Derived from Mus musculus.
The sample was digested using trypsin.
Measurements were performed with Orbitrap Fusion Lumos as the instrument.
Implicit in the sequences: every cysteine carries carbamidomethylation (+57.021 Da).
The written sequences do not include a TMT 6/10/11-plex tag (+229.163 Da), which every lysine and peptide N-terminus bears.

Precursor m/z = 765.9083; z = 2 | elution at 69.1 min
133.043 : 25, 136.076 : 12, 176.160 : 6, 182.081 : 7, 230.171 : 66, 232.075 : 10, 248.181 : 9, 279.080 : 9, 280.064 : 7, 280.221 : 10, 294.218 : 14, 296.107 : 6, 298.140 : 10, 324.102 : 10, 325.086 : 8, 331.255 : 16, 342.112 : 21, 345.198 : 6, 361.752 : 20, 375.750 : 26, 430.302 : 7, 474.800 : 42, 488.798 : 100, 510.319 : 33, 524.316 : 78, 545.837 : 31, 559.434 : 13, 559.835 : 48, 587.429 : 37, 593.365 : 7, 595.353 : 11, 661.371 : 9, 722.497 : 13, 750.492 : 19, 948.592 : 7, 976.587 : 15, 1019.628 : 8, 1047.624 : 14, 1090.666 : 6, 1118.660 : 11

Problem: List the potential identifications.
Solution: KYPEAAACY
Reliability: 99%

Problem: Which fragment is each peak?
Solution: {"488.798": "b(4)(2+)", "524.316": "b(5)(2+)", "230.171": "tag ion", "559.835": "b(6)(2+)", "587.429": "b(1)", "133.043": "Imm-C(cam)", "342.112": "y(2)", "750.492": "b(2)", "976.587": "b(4)", "1047.624": "b(5)", "559.434": "a(1)", "722.497": "a(2)", "136.076": "Imm-Y", "1118.660": "b(6)", "595.353": "b(7)(2+)", "232.075": "AC internal", "324.102": "y(2)-H2O", "298.140": "PEA internal", "1019.628": "a(5)", "182.081": "y(1)", "948.592": "a(4)", "1090.666": "a(6)"}

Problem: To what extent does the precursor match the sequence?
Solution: Calculated m/z 765.9050 implies an error of +4.3 ppm.

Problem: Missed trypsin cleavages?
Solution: The number of missed sites is 1: after K1.

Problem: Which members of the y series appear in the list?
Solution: y1 and y2.

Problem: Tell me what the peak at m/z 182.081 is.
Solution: Assignment for m/z 182.081: y(1), i.e. the last residue (Y), charge 1+.